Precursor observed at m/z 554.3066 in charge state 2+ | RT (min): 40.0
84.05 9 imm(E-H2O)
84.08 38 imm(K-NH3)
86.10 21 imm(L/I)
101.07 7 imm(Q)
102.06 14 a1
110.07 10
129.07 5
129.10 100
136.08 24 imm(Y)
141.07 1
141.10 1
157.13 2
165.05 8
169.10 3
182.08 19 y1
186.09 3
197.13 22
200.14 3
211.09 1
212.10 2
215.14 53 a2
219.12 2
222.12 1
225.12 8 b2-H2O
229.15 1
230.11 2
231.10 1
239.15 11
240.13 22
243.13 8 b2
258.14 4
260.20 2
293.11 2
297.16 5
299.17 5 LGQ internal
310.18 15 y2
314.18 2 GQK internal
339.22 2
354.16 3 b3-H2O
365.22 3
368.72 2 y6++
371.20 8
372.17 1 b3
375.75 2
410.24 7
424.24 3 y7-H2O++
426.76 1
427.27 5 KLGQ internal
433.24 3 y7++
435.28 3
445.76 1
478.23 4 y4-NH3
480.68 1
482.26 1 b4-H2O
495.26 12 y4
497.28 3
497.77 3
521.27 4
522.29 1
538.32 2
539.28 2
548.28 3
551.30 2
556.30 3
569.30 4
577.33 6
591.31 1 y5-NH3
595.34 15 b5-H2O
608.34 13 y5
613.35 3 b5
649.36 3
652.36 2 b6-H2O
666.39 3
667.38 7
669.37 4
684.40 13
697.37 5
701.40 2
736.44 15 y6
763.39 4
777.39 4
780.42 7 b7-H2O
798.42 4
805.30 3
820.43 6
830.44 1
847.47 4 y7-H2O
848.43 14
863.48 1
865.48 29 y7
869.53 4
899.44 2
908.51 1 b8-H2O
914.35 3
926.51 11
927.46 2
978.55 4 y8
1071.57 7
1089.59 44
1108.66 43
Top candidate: EIEKLGQKY, very high, 99%
Modified residues: none | Calculated monoisotopic mass: 1106.5972 Da | Matched intensity: 43% | Cleavages seen: 7 of 8 | Source protein: rRNA-processing protein FCF1 homolog (FCF1, Q9Y324) | Taxon: Homo sapiens | Neutral mass: 1106.599 Da

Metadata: The sample was obtained from Homo sapiens. Conditions of this sample: extract: MHC class I immunoprecipitated peptides. The samples were not digested with a protease. Analysis was carried out on orbitrap.